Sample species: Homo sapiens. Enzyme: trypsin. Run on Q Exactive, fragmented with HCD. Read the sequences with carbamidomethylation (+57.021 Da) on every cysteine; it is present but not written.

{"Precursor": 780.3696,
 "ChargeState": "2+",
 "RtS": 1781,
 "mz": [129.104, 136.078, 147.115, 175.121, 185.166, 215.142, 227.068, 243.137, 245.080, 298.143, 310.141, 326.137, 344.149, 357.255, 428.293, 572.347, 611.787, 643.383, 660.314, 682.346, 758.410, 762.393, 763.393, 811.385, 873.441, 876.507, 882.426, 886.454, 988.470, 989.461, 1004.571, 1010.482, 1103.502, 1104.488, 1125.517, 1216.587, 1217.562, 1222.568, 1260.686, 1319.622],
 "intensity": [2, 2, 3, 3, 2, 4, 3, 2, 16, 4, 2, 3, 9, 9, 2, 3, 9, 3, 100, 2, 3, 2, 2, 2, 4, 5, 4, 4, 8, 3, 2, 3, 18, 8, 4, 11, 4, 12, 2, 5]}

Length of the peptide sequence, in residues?
It contains 15 residues.

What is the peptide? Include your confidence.
EDVLDDDDAGSAPLK [0.99]

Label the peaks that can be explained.
129.104: y1-H2O
147.115: y1
227.068: b2-H2O
245.080: b2
326.137: b3-H2O
344.149: b3
357.255: y3
428.293: y4
572.347: y6
643.383: y7
758.410: y8
873.441: y9
988.470: y10
1103.502: y11
1216.587: y12

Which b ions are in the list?
b2 and b3.

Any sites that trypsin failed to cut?
It has none.